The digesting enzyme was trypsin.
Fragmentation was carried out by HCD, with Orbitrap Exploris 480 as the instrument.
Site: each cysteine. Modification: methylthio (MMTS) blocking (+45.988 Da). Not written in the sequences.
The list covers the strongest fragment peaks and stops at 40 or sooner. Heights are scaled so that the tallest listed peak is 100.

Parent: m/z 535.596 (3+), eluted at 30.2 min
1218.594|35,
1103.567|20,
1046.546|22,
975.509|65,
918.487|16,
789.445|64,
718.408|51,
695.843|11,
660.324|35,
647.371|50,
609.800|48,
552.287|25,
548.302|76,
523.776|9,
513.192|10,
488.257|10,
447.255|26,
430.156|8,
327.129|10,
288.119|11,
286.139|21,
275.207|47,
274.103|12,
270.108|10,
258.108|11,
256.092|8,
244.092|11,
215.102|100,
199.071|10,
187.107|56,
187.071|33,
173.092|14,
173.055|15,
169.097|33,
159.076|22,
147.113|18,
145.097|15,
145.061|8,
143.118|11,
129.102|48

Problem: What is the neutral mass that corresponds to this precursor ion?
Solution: 1603.766 Da = 3 × (m/z − 1.00728).

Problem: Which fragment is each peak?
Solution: 147.113 y1+ +K | 275.207 y2+ +K | 447.255 y4+ +GD | 548.302 y5+ +T | 647.371 y6+ +V | 718.408 y7+ +A | 789.445 y8+ +A | 918.487 y9+ +E | 975.509 y10+ +G | 488.257 y10++ | 1046.546 y11+ +A | 523.776 y11++ | 1103.567 y12+ +G | 552.287 y12++ | 1218.594 y13+ +N[+0.9840] | 609.800 y13++ | 660.324 y14++ +T | 695.843 y15++ +A | 215.102 b2+ +VD | 286.139 b3+ +A | 129.102 y1-H2O+ | 187.107 a2+ | 145.061 int N[+0.9840]G-CO | 145.097 int AT-CO | 159.076 int TG | 173.055 int N[+0.9840]G | 173.092 int AT | 187.071 int DA | 244.092 int N[+0.9840]GA | 256.092 int TN[+0.9840]G-H2O | 258.108 int AGE | 270.108 int DAT-H2O | 274.103 int TN[+0.9840]G | 288.119 int DAT

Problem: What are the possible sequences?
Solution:
#1 VDATN[+0.9840]GAGEAAVTGDKK (prob. 99%)

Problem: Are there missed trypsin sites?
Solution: 1, after K16.

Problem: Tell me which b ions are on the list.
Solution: b2 and b3.